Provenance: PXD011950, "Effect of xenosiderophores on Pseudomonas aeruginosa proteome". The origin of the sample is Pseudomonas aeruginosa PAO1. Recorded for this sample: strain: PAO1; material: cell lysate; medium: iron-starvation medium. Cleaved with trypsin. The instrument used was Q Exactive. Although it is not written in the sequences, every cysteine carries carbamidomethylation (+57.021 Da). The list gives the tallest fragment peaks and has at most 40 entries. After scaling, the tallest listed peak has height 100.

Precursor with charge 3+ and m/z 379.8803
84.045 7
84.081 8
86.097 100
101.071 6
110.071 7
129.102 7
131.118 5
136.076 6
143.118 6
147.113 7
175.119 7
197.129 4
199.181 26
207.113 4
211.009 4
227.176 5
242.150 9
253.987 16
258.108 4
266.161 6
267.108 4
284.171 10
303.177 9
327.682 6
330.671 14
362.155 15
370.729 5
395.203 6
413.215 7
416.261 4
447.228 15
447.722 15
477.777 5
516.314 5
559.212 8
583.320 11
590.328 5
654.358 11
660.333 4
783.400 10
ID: LLQEAGIEHK
Probability: 0.99
Theoretical neutral mass: 1136.6190 Da; Mass error: +0.1 ppm; Share of listed intensity explained: 70%; Bond coverage: 7 of 9; Protein: Protein translocase subunit SecA (secA, Q9LCT3); Residues: 468-477; Species: Pseudomonas aeruginosa; Precursor neutral mass: 1136.619 Da
Peak identities:
84.045 7 E-H2O immonium
84.081 8 K-NH3 immonium
86.097 100 L/I immonium
101.071 6 Q immonium
110.071 7 H immonium
129.102 7 y1-H2O+
131.118 5 none
136.076 6 none
143.118 6 none
147.113 7 y1+
175.119 7 none
197.129 4 none
199.181 26 a2+
207.113 4 y3++
211.009 4 none
227.176 5 b2+
242.150 9 internal-LQ
253.987 16 none
258.108 4 internal-QE
266.161 6 y2-H2O+
267.108 4 internal-EH
284.171 10 y2+
303.177 9 none
327.682 6 y6++
330.671 14 none
362.155 15 none
370.729 5 none
395.203 6 y3-H2O+
413.215 7 y3+
416.261 4 none
447.228 15 y8-H2O++
447.722 15 y8-NH3++
477.777 5 none
516.314 5 none
559.212 8 none
583.320 11 y5+
590.328 5 none
654.358 11 y6+
660.333 4 none
783.400 10 y7+